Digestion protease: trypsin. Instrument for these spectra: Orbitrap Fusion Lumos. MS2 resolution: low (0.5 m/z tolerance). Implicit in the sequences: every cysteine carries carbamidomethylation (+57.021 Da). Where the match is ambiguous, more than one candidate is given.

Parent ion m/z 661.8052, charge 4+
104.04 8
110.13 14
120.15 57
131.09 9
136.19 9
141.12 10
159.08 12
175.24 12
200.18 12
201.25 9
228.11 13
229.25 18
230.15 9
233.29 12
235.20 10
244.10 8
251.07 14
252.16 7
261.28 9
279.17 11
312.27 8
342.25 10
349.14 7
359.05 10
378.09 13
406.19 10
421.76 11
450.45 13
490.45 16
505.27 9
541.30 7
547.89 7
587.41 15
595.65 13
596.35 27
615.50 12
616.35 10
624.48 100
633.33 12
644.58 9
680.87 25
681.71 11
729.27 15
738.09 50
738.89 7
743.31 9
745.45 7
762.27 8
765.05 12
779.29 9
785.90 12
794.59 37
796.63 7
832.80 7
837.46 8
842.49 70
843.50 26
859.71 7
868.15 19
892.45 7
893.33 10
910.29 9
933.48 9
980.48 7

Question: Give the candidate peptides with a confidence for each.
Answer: GTDNEDFMFLNLGPNHPSAHGAFR
Reliability: high
Also possible: n/a

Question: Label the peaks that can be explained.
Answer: y1 (175.24); y4 (450.45); y5 (587.41); y7 (745.45); y8 (842.49); y8++ (421.76); y9++ (490.45); y12++ (624.48); y13++ (680.87); y14++ (738.09); y15++ (794.59); y16++ (868.15); y17++ (933.48); b2 (159.08); b7 (779.29); b8 (910.29); b2-H2O (141.12); b7-NH3 (762.27); b8-H2O (892.45); a2 (131.09); M immonium (104.04); H immonium (110.13); F immonium (120.15); y8 isotope (843.50)

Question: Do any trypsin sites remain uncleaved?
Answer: Missed cleavages: none.

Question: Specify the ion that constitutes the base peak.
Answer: m/z 624.48 is identified as y12++, representing the last 12 residues (GPNHPSAHGAFR), charge 2+.